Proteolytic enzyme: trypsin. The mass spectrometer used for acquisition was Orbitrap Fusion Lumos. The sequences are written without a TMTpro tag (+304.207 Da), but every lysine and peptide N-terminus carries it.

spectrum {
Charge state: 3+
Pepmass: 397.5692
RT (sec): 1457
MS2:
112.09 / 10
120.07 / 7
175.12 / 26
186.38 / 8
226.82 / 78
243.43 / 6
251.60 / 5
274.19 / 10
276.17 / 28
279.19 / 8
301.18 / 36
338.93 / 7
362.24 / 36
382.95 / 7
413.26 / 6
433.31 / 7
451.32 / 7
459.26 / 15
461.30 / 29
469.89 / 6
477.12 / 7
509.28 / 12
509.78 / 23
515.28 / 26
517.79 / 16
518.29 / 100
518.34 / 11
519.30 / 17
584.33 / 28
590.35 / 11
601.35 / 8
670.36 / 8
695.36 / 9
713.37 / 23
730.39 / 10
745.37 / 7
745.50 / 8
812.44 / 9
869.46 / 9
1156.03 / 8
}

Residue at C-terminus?
R, arginine.

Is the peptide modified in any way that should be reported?
The answer is no.

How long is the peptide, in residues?
Peptide length = 8 residues.

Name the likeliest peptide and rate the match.
1) GVEGNRVR | 99%

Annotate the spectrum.
y5 2+ (301.18) | b1 (362.24) | b2 (461.30) | y5-NH3 (584.33) | y1 (175.12) | y6-NH3 (713.37) | b6 2+ (459.26) | b3 (590.35) | immonium R-NH3 (112.09) | y6 (730.39) | y2 (274.19) | y7-NH3 (812.44) | y5 (601.35) | a2 (433.31) | y3-NH3 (413.26)